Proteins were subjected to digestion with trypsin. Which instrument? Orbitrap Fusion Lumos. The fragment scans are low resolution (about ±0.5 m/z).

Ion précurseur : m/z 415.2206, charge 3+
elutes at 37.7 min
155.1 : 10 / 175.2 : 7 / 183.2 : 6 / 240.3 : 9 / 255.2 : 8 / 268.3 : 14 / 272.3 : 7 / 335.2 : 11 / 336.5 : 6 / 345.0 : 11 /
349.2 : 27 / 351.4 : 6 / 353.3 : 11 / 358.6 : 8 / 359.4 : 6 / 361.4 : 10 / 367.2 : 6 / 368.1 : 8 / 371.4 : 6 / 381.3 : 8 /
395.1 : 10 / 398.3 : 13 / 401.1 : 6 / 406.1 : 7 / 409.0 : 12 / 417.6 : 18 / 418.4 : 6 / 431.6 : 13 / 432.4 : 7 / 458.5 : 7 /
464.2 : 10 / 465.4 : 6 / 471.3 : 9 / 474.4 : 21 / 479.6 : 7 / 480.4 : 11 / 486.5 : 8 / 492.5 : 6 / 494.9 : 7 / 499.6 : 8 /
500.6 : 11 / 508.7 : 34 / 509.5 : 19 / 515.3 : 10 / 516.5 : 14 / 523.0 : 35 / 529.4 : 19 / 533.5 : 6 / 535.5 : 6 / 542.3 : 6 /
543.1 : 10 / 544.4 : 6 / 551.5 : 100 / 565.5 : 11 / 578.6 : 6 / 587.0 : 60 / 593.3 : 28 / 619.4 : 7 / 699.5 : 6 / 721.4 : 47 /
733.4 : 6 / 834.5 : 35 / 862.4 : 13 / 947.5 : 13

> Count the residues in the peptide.
It contains 11 residues.

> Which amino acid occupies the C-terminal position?
Arginine, i.e. R.

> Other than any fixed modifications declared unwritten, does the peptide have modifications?
Yes. Present: carbamidomethylation on C10.

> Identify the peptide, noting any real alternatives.
AAGPLLKEEC(cam)R
Reliability: secure, 99%
Other contenders: none in contention

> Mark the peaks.
y1 at 175.2, y2 at 335.2, y8+++ at 349.2, y5++ at 361.4, y3 at 464.2, y7++ at 474.4, y8++ at 523.0, b10++ at 535.5, y9++ at 551.5, y10++ at 587.0, y4 at 593.3, y5 at 721.4, y6 at 834.5, y7 at 947.5

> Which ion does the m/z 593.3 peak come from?
m/z: 593.3 | Ion: y4 | Description: the last 4 residues (EECR), charge 1+

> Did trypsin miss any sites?
missed=1; after K7.

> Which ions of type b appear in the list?
b10.

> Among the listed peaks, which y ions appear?
y1, y2, y3, y4, y5, y6, y7, y8, y9 and y10.